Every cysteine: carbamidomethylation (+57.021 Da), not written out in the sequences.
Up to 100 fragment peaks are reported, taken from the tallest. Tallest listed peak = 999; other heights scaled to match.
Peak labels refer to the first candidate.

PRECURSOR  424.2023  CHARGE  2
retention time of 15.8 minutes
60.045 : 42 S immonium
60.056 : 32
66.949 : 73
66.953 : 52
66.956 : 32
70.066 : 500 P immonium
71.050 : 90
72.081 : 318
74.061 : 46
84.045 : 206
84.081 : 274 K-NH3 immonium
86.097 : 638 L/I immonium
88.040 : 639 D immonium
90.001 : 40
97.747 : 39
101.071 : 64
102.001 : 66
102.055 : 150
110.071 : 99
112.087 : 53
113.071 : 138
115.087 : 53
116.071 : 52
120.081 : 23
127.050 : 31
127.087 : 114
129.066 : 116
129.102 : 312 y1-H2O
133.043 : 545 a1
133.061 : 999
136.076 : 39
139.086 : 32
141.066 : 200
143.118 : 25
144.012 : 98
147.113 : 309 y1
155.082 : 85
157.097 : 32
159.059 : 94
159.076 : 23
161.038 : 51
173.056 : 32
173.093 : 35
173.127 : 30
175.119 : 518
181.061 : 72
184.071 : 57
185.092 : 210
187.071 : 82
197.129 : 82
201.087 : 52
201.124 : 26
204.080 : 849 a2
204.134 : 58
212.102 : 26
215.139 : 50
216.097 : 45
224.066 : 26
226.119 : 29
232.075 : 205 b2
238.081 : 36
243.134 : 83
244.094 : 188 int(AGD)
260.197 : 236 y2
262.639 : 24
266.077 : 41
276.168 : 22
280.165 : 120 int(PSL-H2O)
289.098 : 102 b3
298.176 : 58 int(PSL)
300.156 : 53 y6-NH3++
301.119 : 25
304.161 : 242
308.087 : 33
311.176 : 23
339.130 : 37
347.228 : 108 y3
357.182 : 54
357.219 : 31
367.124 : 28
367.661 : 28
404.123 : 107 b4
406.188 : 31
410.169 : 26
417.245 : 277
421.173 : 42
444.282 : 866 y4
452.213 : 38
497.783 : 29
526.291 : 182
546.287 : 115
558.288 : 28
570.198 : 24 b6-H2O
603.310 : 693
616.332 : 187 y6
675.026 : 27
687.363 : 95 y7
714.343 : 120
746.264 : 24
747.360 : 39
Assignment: CAGDPSLK
P(correct): 0.99
Mods: only the fixed ones; Molecular formula: C34H58N10O13S; Explained intensity: 47%; Neutral mass: 846.390 Da

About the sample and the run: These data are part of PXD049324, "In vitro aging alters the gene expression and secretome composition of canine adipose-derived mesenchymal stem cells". The sample material stems from Canis lupus familiaris. The sample: strain: adipose-derived mesenchymal stem cells; material: secretome (conditioned culture medium); health: healthy donor; medium: serum-free DMEM low glucose, 48 h; extract: TCA/deoxycholate protein precipitation, trypsin digest. Digestion enzyme: trypsin. What were the spectra measured on? Q Exactive Plus.